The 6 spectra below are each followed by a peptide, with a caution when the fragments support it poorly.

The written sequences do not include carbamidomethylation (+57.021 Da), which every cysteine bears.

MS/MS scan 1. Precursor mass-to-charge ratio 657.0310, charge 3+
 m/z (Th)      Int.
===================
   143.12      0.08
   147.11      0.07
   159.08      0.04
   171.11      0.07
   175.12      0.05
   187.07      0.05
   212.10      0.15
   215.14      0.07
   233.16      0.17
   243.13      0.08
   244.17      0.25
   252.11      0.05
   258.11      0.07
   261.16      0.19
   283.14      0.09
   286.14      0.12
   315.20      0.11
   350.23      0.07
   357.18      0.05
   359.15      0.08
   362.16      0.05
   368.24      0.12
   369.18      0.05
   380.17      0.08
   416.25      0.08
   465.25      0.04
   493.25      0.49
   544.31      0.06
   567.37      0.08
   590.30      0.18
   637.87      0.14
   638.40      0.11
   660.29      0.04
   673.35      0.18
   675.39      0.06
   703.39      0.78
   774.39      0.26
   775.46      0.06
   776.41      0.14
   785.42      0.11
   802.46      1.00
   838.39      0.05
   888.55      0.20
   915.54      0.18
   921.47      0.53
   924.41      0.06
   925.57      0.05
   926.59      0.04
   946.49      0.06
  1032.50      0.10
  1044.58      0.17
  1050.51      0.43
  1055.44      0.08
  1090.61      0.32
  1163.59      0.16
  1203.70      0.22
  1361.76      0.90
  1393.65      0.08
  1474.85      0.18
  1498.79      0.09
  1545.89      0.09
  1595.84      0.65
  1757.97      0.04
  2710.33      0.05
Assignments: no ion series assigned
Suggested sequence: no reliable match

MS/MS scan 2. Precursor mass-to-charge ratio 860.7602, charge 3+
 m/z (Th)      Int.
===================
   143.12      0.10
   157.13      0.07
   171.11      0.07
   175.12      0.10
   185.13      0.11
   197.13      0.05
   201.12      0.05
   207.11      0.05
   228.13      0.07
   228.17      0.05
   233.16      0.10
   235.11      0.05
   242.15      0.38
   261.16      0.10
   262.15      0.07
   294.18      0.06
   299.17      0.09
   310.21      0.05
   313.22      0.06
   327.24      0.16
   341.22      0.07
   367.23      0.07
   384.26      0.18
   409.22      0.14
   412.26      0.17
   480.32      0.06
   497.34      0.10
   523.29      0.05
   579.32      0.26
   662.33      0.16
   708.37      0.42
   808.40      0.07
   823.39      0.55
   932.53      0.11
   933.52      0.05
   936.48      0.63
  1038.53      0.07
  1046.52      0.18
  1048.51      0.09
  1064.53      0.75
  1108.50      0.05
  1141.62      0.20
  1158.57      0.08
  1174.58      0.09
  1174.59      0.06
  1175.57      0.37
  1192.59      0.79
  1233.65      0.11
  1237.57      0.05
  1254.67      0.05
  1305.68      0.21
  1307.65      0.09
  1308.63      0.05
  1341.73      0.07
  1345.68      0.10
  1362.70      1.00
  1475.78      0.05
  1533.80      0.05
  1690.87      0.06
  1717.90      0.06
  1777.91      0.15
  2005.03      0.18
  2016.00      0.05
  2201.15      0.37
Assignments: no ion series assigned
Suggested sequence: none found

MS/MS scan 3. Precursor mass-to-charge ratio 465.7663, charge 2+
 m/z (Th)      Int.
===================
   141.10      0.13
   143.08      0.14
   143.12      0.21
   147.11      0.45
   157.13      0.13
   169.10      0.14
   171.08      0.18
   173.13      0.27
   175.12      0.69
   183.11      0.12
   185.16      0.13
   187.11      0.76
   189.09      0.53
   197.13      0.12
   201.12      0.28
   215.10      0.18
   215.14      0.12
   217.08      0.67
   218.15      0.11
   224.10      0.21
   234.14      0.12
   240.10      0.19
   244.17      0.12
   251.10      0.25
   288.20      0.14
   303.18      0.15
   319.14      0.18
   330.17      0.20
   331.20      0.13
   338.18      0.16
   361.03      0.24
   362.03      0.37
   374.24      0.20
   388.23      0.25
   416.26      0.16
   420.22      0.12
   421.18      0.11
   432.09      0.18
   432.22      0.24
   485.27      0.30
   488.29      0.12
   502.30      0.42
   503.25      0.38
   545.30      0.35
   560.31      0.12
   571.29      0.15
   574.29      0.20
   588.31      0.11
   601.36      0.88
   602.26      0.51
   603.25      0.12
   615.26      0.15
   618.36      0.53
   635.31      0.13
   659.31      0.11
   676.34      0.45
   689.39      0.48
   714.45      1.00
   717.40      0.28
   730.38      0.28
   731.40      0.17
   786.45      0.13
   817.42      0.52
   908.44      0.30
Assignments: y1 (147.11) | y2 (218.15) | y3 (374.24) | y4 (502.30) | y5 (601.36) | y6 (714.45) | b2 (217.08) | b3 (330.17) | y2-NH3 (201.12) | y4-NH3 (485.27) | a2 (189.09)
Suggested sequence: SELVQK[Formyl]AK (probable, 90%)

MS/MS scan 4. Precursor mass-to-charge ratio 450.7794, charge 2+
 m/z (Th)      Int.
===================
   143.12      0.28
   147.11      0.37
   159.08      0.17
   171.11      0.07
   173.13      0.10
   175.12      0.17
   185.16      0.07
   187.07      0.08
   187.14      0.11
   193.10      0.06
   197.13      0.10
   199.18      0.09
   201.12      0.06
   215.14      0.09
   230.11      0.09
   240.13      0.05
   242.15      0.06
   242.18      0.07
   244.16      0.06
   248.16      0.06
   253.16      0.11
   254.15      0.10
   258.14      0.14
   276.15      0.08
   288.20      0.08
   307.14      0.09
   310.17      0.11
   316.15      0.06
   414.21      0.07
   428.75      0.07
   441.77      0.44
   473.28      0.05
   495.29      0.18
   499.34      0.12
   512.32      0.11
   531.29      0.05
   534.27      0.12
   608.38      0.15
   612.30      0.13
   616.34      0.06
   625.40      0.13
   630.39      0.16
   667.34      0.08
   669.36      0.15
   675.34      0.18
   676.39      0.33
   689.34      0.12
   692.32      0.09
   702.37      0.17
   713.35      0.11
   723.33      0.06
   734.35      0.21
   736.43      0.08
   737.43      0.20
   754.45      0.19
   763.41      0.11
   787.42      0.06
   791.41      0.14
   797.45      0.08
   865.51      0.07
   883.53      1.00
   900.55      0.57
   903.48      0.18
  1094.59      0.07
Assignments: y1 (147.11) | y2 (276.15) | y5 (630.39) | b4 (512.32) | b5 (625.40) | b6 (754.45) | y2-H2O (258.14) | b2-H2O (253.16) | b2-NH3 (254.15) | b4-NH3 (495.29) | b5-NH3 (608.38) | b6-H2O (736.43) | b6-NH3 (737.43) | precursor-H2O++ (441.77) | precursor (900.55)
Suggested sequence: QK[Methyl]LQLEK (probable, 85%); or none of these (outside chance, 15%)

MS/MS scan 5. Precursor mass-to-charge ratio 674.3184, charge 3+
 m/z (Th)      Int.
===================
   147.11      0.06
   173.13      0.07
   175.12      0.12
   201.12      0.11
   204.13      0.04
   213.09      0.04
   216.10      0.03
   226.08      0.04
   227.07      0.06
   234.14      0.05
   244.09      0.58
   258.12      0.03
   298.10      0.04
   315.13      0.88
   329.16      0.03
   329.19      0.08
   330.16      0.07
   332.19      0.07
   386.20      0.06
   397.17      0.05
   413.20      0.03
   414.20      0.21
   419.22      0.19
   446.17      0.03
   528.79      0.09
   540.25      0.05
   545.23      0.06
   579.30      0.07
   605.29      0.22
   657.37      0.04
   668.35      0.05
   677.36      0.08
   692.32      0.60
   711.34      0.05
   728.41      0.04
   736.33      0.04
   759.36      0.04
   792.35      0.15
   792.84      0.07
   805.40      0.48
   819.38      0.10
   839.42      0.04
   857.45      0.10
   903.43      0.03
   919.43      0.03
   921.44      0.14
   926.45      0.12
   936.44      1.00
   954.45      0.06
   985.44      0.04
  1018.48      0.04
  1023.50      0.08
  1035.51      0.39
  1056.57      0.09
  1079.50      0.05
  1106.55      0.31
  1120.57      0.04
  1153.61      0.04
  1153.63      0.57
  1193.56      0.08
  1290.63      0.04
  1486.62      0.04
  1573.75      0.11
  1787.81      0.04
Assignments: no ion series assigned
Suggested sequence: not identified

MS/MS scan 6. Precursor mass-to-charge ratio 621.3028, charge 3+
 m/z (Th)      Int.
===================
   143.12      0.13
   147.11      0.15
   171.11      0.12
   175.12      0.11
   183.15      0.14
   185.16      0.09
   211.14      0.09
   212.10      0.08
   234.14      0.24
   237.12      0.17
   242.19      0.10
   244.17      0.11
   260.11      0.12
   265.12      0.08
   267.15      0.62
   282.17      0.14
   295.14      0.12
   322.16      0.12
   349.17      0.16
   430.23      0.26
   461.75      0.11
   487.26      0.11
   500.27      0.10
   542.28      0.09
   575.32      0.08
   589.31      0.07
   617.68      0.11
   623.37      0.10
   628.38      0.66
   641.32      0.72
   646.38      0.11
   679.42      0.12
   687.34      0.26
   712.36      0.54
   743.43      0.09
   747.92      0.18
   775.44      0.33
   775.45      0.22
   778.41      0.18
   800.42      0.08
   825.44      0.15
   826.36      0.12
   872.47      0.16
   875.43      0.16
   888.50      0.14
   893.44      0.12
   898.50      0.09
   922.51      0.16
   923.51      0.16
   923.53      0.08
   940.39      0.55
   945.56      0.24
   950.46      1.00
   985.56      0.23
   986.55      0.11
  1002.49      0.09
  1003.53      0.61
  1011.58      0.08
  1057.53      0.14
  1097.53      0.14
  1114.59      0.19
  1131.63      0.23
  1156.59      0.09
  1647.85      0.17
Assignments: y1 (147.11) | y4 (430.23) | y6 (641.32) | y7 (712.36) | y8 (825.44) | y9 (922.51) | y9++ (461.75) | b7 (826.36) | b8 (940.39) | y9 isotope (923.51)
Suggested sequence: CK[Methyl]DGFFGNPLAPNPADK (outside chance, 35%); or none of these (favoured, 65%)

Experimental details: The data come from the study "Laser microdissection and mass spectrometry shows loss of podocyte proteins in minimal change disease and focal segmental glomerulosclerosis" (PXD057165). The sample was taken from Homo sapiens. Observational proteomic study comparing podocyte proteins in laser-microdissected glomeruli from kidney biopsies of adults with minimal change disease and primary focal segmental glomerulosclerosis against membranous nephropathy (proteinuric control) and time-zero kidney transplant biopsies (nonproteinuric control). Each case was processed and analysed separately by label-free LC-MS/MS. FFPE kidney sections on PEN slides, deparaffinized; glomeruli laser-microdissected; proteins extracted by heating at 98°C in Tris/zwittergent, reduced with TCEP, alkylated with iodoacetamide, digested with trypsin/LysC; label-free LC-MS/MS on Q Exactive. Sample conditions: material: kidney glomeruli (laser-microdissected, FFPE biopsy); clinical group: membranous nephropathy. Proteins were cut into peptides with trypsin. Acquisition was done on Q Exactive.